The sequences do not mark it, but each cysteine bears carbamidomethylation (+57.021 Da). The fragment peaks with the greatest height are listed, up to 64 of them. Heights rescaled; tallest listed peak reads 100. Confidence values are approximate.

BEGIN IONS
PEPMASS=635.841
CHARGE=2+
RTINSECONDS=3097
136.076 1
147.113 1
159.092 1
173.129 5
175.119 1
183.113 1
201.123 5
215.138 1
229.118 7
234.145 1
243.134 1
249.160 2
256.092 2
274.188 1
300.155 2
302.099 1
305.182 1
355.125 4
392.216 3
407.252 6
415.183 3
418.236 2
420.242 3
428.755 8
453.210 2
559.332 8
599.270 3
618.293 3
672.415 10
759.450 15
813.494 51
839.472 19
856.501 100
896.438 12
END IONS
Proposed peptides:
1. LDADPSLQ[Deamidated]RVR (moderate, 70%)
2. LDADPSLQR[Deamidated]VR (very weak, 30%)
Positional isomers that this scan does not fully resolve.
From protein: Keratin, type II cytoskeletal 7 (KRT7, P08729) | Position in protein: 78-88
Interpreted peaks for the leading candidate:
| m/z | ion |
|---|---|
| 856.501 | y7 |
| 839.472 | y7-NH3 |
| 759.450 | y6 |
| 672.415 | y5 |
| 428.755 | y7^2 |
| 559.332 | y4 |
| 229.118 | b2 |
| 201.123 | a2 |
| 415.183 | b4 |
| 599.270 | b6 |
| 420.242 | y7-NH3^2 |
| 300.155 | b3 |
| 215.138 | int. LQ[Deamidated]-CO |
| 175.119 | y1 |
| 302.099 | int. DAD |
| 274.188 | y2 |
| 243.134 | int. LQ[Deamidated] |

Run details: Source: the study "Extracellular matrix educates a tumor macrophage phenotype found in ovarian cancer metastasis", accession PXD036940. The sample comes from Homo sapiens. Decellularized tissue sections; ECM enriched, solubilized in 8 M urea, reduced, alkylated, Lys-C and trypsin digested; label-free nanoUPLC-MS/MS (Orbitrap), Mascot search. Experimental condition: clinical group: ovarian cancer metastasis; extract: ECM enrichment, urea solubilization, trypsin digest. The enzyme used for digestion was trypsin. Measured on Q Exactive.